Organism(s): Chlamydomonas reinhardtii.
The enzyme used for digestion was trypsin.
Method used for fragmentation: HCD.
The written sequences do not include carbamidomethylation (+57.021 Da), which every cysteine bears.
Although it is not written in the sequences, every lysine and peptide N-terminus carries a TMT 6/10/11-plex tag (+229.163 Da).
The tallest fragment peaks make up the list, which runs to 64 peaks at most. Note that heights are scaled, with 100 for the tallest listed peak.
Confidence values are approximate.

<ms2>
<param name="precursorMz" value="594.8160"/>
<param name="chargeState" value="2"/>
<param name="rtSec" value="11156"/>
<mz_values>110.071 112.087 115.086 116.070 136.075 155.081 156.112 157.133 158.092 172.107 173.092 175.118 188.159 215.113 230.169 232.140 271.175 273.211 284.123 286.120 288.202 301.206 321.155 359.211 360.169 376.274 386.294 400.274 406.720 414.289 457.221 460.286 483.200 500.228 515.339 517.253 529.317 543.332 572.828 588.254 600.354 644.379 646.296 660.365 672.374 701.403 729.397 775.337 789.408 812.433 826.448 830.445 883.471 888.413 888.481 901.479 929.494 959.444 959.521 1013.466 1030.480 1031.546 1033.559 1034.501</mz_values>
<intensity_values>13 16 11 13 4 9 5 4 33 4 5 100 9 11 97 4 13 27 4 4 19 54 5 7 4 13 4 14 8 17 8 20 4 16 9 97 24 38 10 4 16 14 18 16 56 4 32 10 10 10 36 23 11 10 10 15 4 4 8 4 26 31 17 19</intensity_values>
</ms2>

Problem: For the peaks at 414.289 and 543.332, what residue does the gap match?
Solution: The difference is 129.043, which corresponds to glutamate (E), residue mass 129.043.

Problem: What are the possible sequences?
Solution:
- ALEEPGMGR	0.99

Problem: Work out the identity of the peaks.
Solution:
y1 175.118
y5 517.253
intact tag 230.169
b4 672.374
b1 301.206
b3 543.332
b6 826.448
y1-17 158.092
a1 273.211
y6 646.296
b2 414.289
y5-17 500.228
immonium R-17 112.087
a4 644.379
y2-17 215.113
y8 888.413
y7 775.337
int. PG 155.081
a3 515.339
a2 386.294
y2 232.140
int. PGM 286.120
int. EPG 284.123
Likely interfering peptide: AVEAETALR [z=2] - y2 288.202, b2 400.274, y4 460.286, b3 529.317, b4 600.354, y6 660.365, b5 729.397, y7 789.408, b6 830.445, y8 888.481, b7 901.479